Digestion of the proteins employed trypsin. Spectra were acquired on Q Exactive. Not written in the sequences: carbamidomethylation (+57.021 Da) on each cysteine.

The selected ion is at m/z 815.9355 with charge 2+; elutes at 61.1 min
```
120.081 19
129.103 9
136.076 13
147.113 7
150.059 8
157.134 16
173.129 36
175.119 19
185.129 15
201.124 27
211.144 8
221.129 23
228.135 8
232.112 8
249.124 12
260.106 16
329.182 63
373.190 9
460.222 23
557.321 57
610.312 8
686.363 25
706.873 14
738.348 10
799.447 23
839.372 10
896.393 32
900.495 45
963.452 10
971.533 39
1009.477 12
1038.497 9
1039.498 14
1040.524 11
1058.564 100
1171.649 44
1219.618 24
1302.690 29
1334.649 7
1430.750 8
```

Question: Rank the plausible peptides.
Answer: TVQMLSATLEPVWR
Conf.: confident, 99%
Other candidates: none close

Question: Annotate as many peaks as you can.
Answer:
a2 173.129
y1 175.119
b2 201.124
internal VQ 228.135
internal QM-CO 232.112
internal QM 260.106
b3 329.182
internal QML 373.190
b4 460.222
y4 557.321
y5 686.363
y12-H2O²⁺ 706.873
y6 799.447
y7 900.495
y8 971.533
y9 1058.564
y11 1302.690
y12 1430.750

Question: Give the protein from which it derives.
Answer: Dihydrodipicolinate synthase family protein (GPY51_00750, A0A6L9JDY1), residues 232 to 245.